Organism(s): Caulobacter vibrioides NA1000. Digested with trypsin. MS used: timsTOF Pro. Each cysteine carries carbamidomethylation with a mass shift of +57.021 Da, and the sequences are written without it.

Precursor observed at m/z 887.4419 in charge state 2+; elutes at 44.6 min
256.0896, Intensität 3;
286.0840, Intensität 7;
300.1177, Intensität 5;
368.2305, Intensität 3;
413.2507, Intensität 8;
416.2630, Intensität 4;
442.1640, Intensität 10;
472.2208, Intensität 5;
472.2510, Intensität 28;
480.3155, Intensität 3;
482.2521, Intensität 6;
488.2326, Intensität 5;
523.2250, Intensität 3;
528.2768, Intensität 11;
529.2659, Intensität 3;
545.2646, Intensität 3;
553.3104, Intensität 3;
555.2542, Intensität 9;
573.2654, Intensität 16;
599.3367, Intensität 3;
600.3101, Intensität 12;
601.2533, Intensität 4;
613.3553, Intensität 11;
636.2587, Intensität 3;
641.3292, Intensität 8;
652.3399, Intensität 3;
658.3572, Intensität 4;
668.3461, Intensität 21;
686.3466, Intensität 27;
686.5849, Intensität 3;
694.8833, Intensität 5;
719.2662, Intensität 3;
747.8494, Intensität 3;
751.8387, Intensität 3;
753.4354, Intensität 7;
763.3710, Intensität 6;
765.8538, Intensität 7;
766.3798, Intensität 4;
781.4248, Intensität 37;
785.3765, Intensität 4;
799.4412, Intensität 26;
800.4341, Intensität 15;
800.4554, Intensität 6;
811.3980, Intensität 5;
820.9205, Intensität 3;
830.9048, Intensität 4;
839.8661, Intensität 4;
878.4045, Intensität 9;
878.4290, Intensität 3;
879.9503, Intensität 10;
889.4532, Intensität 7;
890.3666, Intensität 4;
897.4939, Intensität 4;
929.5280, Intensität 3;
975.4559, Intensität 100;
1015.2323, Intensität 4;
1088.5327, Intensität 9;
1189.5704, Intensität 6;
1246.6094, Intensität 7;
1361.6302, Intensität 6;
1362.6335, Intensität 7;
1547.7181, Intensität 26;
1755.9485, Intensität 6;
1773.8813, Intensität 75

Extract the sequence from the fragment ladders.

Precursor (2+) at m/z 887.4419: neutral mass 1772.869 Da.

From the C-terminus, the y series, with water plus one proton (19.018) as its origin:
y(n) 472.2510: +453.2332 = an unread stretch
y(n) 600.3101: +128.0591 = Q
y(n) 763.3710: +163.0609 = Y
y(n) 878.4045: +115.0335 = D
y(n) 975.4559: +97.0514 = P
y(n) 1088.5327: +113.0768 = L/I
y(n) 1189.5704: +101.0377 = T
y(n) 1246.6094: +57.0390 = G
y(n) 1361.6302: +115.0208 = D
y(n) 1547.7181: +186.0879 = W
From the final y ion to the full peptide (MH+): 226.16 = a gap consistent with L/I + L/I

Take a proton (1.007) as the start and read the b series from the N-terminus:
b(n) 413.2507: +412.2434 = an unread stretch
b(n) 528.2768: +115.0261 = D
b(n) 686.3466: +158.0698 = maybe A + S, or G + T; order not shown
b(n) 799.4412: +113.0946 = L/I

Combined: {226.16}WDGTLPDYQ{453.2332}. These steps give only the mass of each gap. Any L could be I.

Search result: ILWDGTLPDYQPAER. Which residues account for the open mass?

Gap 226.16 -> IL (226.168)
Gap 453.2332 -> PAER (453.234)
The whole peptide comes to 1772.873 Da, against 1772.869 measured.

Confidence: confident
Identified fragments:
- b3, 413.2507
- internal-LWDG, 472.2208
- y4, 472.2510
- y8^2, 488.2326
- b4, 528.2768
- y5, 600.3101
- a6, 658.3572
- b6-18, 668.3461
- b6, 686.3466
- y6, 763.3710
- y13-17^2, 765.8538
- b7-18, 781.4248
- b7, 799.4412
- y14^2, 830.9048
- y7, 878.4045
- precursor-18^2, 878.4290
- y8, 975.4559
- y9, 1088.5327
- y10, 1189.5704
- y11, 1246.6094
- y12, 1361.6302
- y12 isotope, 1362.6335
- y13, 1547.7181
- precursor, 1773.8813